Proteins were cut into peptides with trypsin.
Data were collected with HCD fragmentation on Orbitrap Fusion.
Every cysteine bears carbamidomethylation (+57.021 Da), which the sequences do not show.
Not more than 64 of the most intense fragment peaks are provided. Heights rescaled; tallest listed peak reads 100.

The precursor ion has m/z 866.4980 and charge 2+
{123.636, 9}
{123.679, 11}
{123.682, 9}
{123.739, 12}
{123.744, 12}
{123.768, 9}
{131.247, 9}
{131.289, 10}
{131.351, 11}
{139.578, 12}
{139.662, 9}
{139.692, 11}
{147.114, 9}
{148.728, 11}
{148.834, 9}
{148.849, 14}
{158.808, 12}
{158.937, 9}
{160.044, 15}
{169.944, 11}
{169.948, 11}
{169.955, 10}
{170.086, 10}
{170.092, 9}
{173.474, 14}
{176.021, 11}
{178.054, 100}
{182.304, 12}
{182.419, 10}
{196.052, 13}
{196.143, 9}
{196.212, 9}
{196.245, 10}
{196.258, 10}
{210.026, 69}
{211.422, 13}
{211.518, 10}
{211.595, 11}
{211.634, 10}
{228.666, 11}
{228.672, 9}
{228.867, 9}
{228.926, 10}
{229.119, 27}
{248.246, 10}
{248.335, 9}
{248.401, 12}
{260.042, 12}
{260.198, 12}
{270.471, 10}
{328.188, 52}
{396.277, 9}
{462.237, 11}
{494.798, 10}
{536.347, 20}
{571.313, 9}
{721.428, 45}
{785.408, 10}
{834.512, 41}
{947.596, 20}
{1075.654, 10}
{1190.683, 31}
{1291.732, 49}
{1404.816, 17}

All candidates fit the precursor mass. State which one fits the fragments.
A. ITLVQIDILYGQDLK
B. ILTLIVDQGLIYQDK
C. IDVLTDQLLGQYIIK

IDVLTDQLLGQYIIK, listed as C. Per candidate, the matched b and y ions number 2 for A, 1 for B and 13 for C.

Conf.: 99%
Ions assigned: 147.114 y1+, 229.119 b2+, 260.198 y2+, 328.188 b3+, 462.237 int LGQY, 536.347 y4+, 721.428 y6+, 785.408 b7+, 834.512 y7+, 947.596 y8+, 1075.654 y9+, 1190.683 y10+, 1291.732 y11+, 1404.816 y12+